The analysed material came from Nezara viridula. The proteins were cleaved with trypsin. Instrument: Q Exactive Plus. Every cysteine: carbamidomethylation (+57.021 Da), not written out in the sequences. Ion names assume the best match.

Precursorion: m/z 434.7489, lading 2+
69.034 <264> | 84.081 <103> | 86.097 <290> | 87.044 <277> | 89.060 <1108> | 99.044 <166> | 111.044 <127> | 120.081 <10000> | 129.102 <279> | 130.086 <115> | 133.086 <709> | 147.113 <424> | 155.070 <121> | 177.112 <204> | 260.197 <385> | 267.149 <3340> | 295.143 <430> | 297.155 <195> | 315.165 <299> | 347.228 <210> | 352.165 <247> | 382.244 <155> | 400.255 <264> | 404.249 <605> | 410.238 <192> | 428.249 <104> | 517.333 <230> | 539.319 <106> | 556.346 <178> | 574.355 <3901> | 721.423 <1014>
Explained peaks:
84.081	immonium K-NH3
86.097	immonium L/I
120.081	immonium F
129.102	y1-H2O
130.086	y1-NH3
147.113	y1
260.197	y2
267.149	a2
295.143	b2
315.165	int GLGS
347.228	y3
352.165	b3
404.249	y4
517.333	y5
556.346	y6-H2O
574.355	y6
721.423	y7
Interpretation: FFGLGSLK (99%)
Modified residues: none
Elemental formula: C43H65N9O10
Mass error: -2.5 ppm
Explained intensity: 85%
Bonds covered: 7 of 7
Protein: Neuropeptide (NEZAVI_LOCUS15768, A0A9P0MZJ6)
Position in protein: 22-29
Organism: Nezara viridula
Precursor neutral mass: 867.483 Da
Cleavage: one end was not made by the enzyme